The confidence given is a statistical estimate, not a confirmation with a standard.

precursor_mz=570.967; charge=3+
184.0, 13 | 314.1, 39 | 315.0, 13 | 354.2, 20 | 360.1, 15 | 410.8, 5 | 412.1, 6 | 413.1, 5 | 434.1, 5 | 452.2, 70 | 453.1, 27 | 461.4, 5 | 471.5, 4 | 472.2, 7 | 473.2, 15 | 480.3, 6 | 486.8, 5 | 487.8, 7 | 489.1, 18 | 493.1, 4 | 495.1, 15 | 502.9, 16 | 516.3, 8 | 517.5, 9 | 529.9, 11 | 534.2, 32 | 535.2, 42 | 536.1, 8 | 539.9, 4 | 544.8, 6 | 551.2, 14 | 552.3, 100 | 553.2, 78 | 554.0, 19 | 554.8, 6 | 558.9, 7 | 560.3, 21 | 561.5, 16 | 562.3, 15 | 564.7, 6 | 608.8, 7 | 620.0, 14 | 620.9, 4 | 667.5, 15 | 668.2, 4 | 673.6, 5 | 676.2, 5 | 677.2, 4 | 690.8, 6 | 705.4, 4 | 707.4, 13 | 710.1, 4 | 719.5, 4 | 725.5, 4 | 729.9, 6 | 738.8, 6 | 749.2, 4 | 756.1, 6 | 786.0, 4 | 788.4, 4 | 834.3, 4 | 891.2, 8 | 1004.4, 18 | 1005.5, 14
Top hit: SFLM[+15.9949]PIEGIFSIQGR - 99%
Chemical formula: C78H123N19O22S
Calculated mass: 1709.8811 Da
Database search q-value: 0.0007
Order not fixed by the main ion series: S1-F2, L3-M4, P5-I6, F10-S11, Q13-R15
Peaks accounted for: [(360.1, "y3"), (473.2, "y4"), (707.4, "y6"), (354.2, "y6++"), (410.8, "y7++"), (608.8, "y11++"), (738.8, "y13++"), (495.1, "b4"), (705.4, "b6"), (834.3, "b7"), (891.2, "b8"), (1004.4, "b9"), (502.9, "b9++"), (620.0, "b11++"), (676.2, "b12++"), (551.2, "y10-H2O++"), (667.5, "b12-H2O++"), (560.3, "y5 or y10++"), (1005.5, "b9 isotope")]

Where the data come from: Peptides were generated by digestion with trypsin. Ion dissociation was performed by CID. MS2 resolution: low (0.5 m/z tolerance).